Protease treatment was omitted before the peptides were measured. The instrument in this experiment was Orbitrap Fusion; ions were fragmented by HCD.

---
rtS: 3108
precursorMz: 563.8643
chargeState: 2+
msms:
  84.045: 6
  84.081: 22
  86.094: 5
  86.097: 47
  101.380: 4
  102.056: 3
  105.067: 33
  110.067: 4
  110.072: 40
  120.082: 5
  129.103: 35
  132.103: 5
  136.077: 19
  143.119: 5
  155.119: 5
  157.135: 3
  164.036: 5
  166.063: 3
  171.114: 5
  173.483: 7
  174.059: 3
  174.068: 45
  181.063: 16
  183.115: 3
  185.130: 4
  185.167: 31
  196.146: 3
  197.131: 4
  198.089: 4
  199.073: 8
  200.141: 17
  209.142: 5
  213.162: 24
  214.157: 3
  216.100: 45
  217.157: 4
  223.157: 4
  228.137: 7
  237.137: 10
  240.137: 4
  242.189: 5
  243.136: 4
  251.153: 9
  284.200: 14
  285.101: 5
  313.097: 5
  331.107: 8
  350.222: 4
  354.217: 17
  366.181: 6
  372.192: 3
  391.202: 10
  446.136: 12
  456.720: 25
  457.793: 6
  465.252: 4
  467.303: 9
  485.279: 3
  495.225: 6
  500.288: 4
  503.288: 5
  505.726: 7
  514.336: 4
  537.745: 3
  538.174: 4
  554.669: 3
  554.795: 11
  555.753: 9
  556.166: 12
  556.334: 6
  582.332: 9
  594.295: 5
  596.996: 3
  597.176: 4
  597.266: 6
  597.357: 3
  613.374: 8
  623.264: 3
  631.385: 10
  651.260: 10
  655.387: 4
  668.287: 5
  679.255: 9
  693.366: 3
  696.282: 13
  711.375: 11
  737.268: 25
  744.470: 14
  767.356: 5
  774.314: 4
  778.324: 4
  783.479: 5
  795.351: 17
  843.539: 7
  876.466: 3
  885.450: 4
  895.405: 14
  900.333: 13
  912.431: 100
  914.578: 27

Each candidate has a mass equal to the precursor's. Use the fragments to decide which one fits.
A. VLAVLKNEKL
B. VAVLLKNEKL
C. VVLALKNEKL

(A)
Matched b and y ions stand at 10 for A, 6 for B and 5 for C.

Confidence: 0.99
Peak identities:
m/z 132.103: y1 +L
m/z 503.288: y4 +NEK
m/z 631.385: y5 +K
m/z 744.470: y6 +L
m/z 843.539: y7 +V
m/z 914.578: y8 +A
m/z 457.793: y8 2+
m/z 514.336: y9 2+ +L
m/z 213.162: b2 +VL
m/z 284.200: b3 +A
m/z 242.189: y2-H2O
m/z 485.279: y4-H2O
m/z 613.374: y5-H2O
m/z 185.167: a2
m/z 84.045: Imm-E-H2O
m/z 84.081: Imm-K-NH3
m/z 86.097: Imm-L/I
m/z 102.056: Imm-E